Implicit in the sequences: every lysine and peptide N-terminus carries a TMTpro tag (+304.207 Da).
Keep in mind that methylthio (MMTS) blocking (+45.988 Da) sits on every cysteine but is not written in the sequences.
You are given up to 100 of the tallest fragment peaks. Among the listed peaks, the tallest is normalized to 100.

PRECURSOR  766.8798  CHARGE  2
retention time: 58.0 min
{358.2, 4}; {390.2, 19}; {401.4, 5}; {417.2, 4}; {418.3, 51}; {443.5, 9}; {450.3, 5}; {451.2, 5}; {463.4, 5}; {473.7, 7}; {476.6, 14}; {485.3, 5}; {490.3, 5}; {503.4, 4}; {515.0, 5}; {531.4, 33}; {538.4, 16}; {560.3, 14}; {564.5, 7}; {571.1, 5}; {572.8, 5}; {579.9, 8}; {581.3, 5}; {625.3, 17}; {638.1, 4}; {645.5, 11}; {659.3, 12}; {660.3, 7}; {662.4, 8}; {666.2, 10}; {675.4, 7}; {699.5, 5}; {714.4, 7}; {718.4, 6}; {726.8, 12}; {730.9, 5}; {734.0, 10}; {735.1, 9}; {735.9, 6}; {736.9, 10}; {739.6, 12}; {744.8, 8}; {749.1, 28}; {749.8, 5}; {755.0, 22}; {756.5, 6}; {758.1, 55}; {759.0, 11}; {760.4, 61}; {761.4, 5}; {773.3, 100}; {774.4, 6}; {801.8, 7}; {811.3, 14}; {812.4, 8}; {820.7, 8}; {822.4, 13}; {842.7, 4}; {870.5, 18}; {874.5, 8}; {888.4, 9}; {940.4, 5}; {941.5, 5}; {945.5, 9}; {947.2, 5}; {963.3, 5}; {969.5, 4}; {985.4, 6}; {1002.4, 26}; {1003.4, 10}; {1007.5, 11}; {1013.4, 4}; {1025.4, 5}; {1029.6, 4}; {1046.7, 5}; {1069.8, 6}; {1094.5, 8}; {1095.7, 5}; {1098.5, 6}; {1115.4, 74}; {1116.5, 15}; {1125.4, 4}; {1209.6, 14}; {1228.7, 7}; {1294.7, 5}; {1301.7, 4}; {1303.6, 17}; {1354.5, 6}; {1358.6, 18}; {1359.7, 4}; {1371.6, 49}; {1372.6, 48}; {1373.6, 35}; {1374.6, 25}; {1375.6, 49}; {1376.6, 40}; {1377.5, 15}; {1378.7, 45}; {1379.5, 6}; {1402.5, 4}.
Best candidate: IINDNATYCR, secure, 99%
PTMs: only the fixed ones
Error: +0.2 ppm
Bond coverage: 8 of 9
Protein match: Nucleolar protein 56 (NOP56, O00567)
Protein positions: 203-212
Species: Homo sapiens
Neutral mass: 1531.745 Da
Labelled peaks:
390.2,a1
418.3,b1
503.4,a2
531.4,b2
645.5,b3
659.3,y5
758.1,precursor-H2O²⁺
760.4,b4
761.4,b4 iso1
773.3,y6
774.4,y6 iso1
874.5,b5
888.4,y7
945.5,b6
985.4,y8-NH3
1002.4,y8
1003.4,y8 iso1
1029.6,b7-NH3
1098.5,y9-NH3
1115.4,y9
1116.5,y9 iso1
1209.6,b8
1358.6,b9
1359.7,b9 iso1

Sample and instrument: The sample under study is from Homo sapiens. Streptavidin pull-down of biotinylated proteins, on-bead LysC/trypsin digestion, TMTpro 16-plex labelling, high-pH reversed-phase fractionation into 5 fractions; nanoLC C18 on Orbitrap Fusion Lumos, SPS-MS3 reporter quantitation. Conditions of this sample: strain: neuroblastoma cell line expressing inducible ALK-BirA*; material: cells; extract: streptavidin pull-down of biotinylated proteins. Protease for the digest: trypsin. Data were collected with CID fragmentation on Orbitrap Fusion Lumos. MS2 resolution: low (0.5 m/z tolerance).